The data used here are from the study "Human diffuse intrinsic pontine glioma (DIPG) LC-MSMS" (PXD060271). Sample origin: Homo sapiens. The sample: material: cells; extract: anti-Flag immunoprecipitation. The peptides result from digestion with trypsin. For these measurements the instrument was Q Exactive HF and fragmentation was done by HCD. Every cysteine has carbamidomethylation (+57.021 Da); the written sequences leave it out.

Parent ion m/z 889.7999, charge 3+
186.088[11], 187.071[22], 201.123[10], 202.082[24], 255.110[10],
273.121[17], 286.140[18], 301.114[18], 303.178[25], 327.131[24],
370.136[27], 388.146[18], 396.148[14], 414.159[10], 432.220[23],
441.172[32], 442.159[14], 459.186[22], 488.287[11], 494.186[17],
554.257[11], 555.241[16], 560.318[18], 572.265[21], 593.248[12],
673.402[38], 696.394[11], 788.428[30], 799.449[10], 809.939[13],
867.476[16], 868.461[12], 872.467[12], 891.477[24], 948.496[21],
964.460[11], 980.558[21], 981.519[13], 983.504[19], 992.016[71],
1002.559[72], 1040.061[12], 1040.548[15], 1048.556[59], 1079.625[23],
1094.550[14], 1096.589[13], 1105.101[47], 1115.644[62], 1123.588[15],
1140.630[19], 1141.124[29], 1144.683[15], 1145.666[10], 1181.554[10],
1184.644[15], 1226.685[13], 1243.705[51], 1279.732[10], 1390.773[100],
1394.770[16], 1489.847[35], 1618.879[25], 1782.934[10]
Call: DANSALLSNYEVFQLLTDLKEQR
Reliability: 0.99
Runners-up: n/a
Molecular formula: C117H187N31O40; Monoisotopic mass: 2666.3552 Da; Mass error: +8.5 ppm; Protein: DNA-directed RNA polymerase III subunit RPC9 (CRCP, O75575); Protein positions: 5-27; Organism: Homo sapiens; Observed mass: 2666.378 Da
Identified fragments: 186.088 is internal-AN, 187.071 is b2, 201.123 is internal-LS, 202.082 is internal-NS, 273.121 is a3, 301.114 is b3, 303.178 is y2, 370.136 is b4-H2O, 388.146 is b4, 432.220 is y3, 441.172 is b5-H2O, 442.159 is b5-NH3, 459.186 is b5, 488.287 is internal-VFQL, 494.186 is internal-SNYE, 554.257 is b6-H2O, 555.241 is b6-NH3, 560.318 is y4, 572.265 is b6, 673.402 is y5, 788.428 is y6, 809.939 is y13 2+, 891.477 is y14 2+, 948.496 is y15 2+, 983.504 is y16-NH3 2+, 992.016 is y16 2+, 1002.559 is y8, 1048.556 is y17 2+, 1096.589 is y18-NH3 2+, 1105.101 is y18 2+, 1115.644 is y9, 1140.630 is y19 2+, 1141.124 is y19 2+ M+1, 1226.685 is y10-NH3, 1243.705 is y10, 1390.773 is y11, 1489.847 is y12, 1618.879 is y13